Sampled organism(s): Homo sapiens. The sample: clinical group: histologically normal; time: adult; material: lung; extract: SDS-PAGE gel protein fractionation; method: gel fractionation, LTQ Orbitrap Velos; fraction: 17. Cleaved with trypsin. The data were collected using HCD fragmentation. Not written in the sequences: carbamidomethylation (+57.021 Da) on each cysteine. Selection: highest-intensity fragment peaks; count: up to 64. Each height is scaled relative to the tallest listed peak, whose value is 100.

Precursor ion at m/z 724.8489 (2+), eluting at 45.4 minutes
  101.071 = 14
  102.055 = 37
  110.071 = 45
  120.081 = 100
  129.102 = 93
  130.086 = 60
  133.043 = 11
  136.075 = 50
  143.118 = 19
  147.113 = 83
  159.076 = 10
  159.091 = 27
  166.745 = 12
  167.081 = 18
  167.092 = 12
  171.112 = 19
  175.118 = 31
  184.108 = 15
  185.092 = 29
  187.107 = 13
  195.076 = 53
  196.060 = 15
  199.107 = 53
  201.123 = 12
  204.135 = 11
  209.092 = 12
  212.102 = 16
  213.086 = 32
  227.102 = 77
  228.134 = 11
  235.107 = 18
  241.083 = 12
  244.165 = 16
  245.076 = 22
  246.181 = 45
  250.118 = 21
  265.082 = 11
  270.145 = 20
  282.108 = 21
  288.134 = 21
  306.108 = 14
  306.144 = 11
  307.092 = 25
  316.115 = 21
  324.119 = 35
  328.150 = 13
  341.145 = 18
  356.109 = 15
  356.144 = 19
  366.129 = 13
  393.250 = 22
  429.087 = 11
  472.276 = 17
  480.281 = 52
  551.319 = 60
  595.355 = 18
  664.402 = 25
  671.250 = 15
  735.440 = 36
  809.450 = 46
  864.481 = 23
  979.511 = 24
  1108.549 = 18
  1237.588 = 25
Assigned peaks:
- immonium F, 120.08
- y1-H2O+, 129.10
- y1+, 147.11
- internal-PE, 227.10
- y1-NH3+, 130.09
- y5+, 551.32
- b2-NH3+, 195.08
- internal-PE-CO, 199.11
- y4+, 480.28
- y2+, 246.18
- immonium E, 102.06
- y7+, 735.44
- b3-NH3+, 324.12
- y11+, 1237.59
- y6+, 664.40
- y9+, 979.51
- y8+, 864.48
- y3+, 393.25
- internal-EN[Deamidated], 245.08
- internal-N[Deamidated]EA, 316.12
- internal-ASF-H2O, 288.13
- internal-PEE, 356.14
- b3+, 341.15
- y10+, 1108.55
- internal-SF, 235.11
- b2+, 212.10
- internal-PEEN[Deamidated]EA, 671.25
- a2+, 184.11
- internal-PE-H2O, 209.09
- internal-ASF, 306.14
- internal-AS, 159.08
Assignment: NPEEN[Deamidated]EAIASFVK, near certain
Calculated monoisotopic mass: 1447.6831 Da
Precursor mass error: +0.1 ppm
Share of listed intensity explained: 63%
Bond coverage: 11 of 12
Measured neutral mass: 1447.683 Da
Order not shown by the fragments: N1-P2